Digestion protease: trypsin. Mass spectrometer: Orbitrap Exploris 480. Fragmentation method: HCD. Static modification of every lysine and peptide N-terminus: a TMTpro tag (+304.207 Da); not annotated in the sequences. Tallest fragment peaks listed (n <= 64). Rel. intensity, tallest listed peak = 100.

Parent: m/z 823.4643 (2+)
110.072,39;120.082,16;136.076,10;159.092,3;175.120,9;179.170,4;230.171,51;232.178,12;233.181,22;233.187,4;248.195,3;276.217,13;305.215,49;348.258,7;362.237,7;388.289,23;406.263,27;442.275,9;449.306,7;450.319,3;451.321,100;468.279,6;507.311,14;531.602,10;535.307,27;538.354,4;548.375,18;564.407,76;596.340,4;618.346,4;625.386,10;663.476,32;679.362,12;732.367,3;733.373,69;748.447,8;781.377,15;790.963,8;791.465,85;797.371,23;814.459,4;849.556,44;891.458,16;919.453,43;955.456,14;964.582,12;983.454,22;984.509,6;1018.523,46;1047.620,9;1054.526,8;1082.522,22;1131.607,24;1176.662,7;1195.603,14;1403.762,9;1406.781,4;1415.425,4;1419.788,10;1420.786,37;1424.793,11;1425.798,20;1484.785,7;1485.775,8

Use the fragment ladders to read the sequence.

The 2+ precursor at m/z 823.4643 corresponds to a neutral mass of 1644.914 Da.

y ladder, read from the C-terminal end, beginning with water plus a proton (19.018):
y1 451.321: +432.303 = K(+304.21)
y2 564.407: +113.086 = L/I
y3 663.476: +99.069 = V
y4 849.556: +186.080 = W
y5 964.582: +115.026 = D
Mass difference, last y ion to MH+: 681.34 = an unassigned stretch

The b ions, taken from the N-terminus, build up from a proton (1.007):
b1 406.263: +405.256 = T with the terminal +304.21
b2 535.307: +129.044 = E
b4 797.371: +262.064 = a gap consistent with D + M(+15.99), or M + M
b5 983.454: +186.083 = W
b6 1082.522: +99.068 = V
b7 1195.603: +113.081 = L/I
Remaining mass between the last b ion and MH+ - H2O: 432.31 = K(+304.21)

b 535.307 plus y 964.582 differs from the neutral mass plus two protons by 147.04 = M(+15.99)

The matched peptide is TEM(+15.99)DWVLK, calculated mass 1644.904 Da. Telling L from I takes more than these masses.

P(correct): 99%
Matched peaks: 451.32 (y1), 791.47 (p-64^2), 564.41 (y2), 733.37 (b4-64), 305.22 (intact tag), 1018.52 (b6-64), 849.56 (y4), 919.45 (b5-64), 663.48 (y3), 535.31 (b2), 406.26 (b1), 1131.61 (b7-64), 797.37 (b4), 1082.52 (b6), 983.45 (b5), 955.46 (a5), 507.31 (a2), 1195.60 (b7), 964.58 (y5), 1047.62 (y6-64), 1054.53 (a6), 1176.66 (y7-64), 814.46 (p-18^2), 618.35 (b3-64), 159.09 (immonium W)